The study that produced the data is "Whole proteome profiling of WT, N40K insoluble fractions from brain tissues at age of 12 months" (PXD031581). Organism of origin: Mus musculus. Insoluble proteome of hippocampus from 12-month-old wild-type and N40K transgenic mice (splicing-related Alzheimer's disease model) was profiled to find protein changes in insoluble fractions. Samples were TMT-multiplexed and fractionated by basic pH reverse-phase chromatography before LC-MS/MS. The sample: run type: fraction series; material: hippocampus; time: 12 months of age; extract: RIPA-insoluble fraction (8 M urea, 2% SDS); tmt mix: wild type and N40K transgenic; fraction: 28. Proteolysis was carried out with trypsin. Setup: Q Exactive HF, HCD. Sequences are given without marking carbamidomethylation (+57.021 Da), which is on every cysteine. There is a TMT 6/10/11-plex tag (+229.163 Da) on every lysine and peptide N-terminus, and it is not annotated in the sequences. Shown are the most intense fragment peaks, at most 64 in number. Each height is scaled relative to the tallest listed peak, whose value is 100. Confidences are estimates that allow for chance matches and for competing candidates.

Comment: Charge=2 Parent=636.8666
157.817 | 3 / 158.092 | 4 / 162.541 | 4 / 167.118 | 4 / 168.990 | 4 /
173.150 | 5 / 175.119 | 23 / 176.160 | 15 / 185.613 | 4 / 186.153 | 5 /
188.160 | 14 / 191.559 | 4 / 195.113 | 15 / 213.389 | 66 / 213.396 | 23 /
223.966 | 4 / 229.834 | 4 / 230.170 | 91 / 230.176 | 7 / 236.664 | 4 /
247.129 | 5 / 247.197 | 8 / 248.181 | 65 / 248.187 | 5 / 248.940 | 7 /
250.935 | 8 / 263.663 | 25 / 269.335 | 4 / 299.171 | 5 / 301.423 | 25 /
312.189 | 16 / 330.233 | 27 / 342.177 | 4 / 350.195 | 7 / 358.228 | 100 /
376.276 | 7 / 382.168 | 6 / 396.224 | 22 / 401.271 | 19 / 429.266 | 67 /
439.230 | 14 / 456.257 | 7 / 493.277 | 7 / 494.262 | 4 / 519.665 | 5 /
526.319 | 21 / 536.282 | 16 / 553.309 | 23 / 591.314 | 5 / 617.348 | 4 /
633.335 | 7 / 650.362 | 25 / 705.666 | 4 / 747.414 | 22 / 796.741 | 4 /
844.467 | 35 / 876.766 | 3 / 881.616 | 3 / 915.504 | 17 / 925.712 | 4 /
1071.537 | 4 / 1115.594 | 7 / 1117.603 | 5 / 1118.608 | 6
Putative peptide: QAPPPPPPSR
Estimated probability: 99%
Monoisotopic mass: 1271.7189 Da; Error: -0.2 ppm; Intensity explained: 55%; Bond coverage: 7 of 9; Protein match: Actin nucleation-promoting factor WASL (Wasl, Q91YD9); Protein positions: 272-281; Protein's organism: Mus musculus; Observed mass: 1271.719 Da; Order taken from the database: P7-S9
Explained peaks:
  158.092 y1-NH3
  167.118 internal PP-CO
  175.119 y1
  195.113 internal PP
  230.170 cleaved tag
  330.233 a1
  342.177 y3-NH3
  358.228 b1
  401.271 a2
  429.266 b2
  439.230 y4-NH3
  456.257 y4
  526.319 b3
  536.282 y5-NH3
  553.309 y5
  633.335 y6-NH3
  650.362 y6
  747.414 y7
  844.467 y8
  915.504 y9